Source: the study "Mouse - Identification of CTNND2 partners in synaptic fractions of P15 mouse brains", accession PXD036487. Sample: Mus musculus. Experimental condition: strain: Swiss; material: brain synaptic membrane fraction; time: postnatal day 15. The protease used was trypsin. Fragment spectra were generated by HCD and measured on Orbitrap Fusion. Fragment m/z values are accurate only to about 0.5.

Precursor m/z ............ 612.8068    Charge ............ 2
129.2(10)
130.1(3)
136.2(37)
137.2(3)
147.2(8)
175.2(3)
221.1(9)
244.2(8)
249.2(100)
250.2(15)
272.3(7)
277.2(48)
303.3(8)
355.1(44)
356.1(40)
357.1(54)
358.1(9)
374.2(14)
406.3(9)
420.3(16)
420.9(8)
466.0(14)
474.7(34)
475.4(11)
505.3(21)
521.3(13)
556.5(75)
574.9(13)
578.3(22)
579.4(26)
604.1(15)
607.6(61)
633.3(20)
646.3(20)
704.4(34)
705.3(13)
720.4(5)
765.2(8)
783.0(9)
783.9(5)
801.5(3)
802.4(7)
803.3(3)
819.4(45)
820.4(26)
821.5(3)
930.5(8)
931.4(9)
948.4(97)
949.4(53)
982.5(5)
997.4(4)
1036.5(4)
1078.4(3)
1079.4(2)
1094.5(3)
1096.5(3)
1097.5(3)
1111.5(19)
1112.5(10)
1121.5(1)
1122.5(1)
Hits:
- LYEDAQMARK: 99%
Molecular formula: C52H85N15O17S | Precursor mass error: +1.8 ppm | Intensity explained: 63% | Bonds covered: 9 of 9 | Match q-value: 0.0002 | Observed mass: 1223.599 Da | Residues whose order the peaks leave open: none
Matched peaks:
ion	m/z
a2	249.2
y8	948.4
y9++	556.5
y8 M+1	949.4
b2	277.2
y7	819.4
imm Y	136.2
y6	704.4
y8++	474.7
y7 M+1	820.4
y4	505.3
y5	633.3
y9	1111.5
y8-H2O++	466.0
y3	374.2
b4	521.3
y6 M+1	705.3
y9 M+1	1112.5
y1-H2O	129.2
b3	406.3
y8-NH3	931.4
y2	303.3
y1	147.2
y8-H2O	930.5
y7-NH3	802.4
b6	720.4
b9	1078.4
y7-NH3 M+1	803.3
y7-H2O	801.5
y9-NH3	1094.5
b9 M+1	1079.4